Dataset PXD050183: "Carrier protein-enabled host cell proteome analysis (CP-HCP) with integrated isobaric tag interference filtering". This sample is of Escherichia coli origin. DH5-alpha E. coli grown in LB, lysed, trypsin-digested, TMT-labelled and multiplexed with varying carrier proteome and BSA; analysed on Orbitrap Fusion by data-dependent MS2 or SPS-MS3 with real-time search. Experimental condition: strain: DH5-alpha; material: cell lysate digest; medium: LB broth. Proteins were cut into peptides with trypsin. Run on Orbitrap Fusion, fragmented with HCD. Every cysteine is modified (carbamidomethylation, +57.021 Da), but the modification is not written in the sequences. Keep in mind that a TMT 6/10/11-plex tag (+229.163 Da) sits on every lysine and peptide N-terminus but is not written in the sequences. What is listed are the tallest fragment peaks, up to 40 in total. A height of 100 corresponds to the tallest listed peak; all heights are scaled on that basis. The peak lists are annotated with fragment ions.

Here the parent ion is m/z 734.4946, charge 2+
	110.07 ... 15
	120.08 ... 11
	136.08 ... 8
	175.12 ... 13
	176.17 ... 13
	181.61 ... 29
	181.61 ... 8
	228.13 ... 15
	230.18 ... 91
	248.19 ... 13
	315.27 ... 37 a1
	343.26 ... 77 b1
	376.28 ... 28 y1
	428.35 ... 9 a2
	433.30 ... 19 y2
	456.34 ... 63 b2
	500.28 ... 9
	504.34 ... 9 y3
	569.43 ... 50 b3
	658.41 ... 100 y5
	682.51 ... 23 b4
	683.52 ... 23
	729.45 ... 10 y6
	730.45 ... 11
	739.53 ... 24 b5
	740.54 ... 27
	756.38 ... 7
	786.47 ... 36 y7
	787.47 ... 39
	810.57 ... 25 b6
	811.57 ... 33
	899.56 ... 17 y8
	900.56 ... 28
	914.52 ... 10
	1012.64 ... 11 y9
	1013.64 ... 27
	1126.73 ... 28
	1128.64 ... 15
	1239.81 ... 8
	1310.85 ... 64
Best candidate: IILLGAPGAGK (99%)
PTMs: only the fixed ones; Theoretical neutral mass: 1466.9590 Da; Bonds covered: 9 of 10; Protein's organism: Escherichia coli; Observed mass: 1466.975 Da